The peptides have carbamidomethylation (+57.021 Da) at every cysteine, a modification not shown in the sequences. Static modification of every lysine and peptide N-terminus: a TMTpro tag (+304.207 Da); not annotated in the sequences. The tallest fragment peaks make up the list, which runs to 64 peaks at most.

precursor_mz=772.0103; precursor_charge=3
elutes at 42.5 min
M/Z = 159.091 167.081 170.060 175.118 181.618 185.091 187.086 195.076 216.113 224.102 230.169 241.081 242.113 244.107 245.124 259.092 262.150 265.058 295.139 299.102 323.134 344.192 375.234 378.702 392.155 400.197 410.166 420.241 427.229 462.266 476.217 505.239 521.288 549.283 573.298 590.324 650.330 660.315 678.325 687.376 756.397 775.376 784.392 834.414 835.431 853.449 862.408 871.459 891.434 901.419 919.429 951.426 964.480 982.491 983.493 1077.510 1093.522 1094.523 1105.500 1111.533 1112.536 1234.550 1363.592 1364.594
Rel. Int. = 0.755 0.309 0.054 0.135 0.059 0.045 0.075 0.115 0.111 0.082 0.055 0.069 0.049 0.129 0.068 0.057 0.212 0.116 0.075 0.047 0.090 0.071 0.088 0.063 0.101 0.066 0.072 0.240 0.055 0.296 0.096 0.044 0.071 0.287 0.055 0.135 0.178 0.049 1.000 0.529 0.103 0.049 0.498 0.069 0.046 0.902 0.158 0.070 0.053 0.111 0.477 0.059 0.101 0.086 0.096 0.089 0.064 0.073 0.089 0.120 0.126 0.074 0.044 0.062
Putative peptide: DEEPSGWEEPS[+79.9663]PQSISR
Confidence in the match: high
PTMs: phosphorylation on S11
Formula: C89[13C]7H146N23[15N]2O39P
Error: -1.4 ppm
Matched intensity: 83%
Bonds covered: 15 of 16
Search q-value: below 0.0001
Organism: Homo sapiens
Fragment annotation:
159.091: Imm-W
167.081: internal PS-H2O
175.118: y1+
185.091: internal PS
216.113: internal GW-CO
224.102: internal PSG-H2O
241.081: internal EE-H2O
242.113: internal PSG
244.107: internal GW
245.124: y2-NH3+
259.092: internal EE
262.150: y2+
265.058: internal PS[+79.9663]
344.192: y6++
375.234: y3+
378.702: y7-H3PO4++
420.241: b1+
427.229: y8-H3PO4++
462.266: y4+
476.217: y8++
521.288: a2+
549.283: b2+
573.298: y5-NH3+
590.324: y5+
650.330: a3+
660.315: b3-H2O+
678.325: b3+
687.376: y6+
756.397: y7-H3PO4+
775.376: b4+
834.414: a5+
853.449: y8-H3PO4+
862.408: b5+
891.434: a6+
901.419: b6-H2O+
919.429: b6+
951.426: y8+
982.491: y9-H3PO4+
983.493: y9-H3PO4+ 13C
1077.510: a7+
1105.500: b7+
1111.533: y10-H3PO4+
1112.536: y10-H3PO4+ 13C
1234.550: b8+
1363.592: b9+
1364.594: b9+ 13C

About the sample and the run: Derived from Homo sapiens. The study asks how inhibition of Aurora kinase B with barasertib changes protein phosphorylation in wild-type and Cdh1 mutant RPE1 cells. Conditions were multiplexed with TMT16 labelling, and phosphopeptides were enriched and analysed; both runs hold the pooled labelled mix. Proteolytic enzyme: trypsin. Precursors were fragmented using HCD; instrument: Orbitrap Eclipse.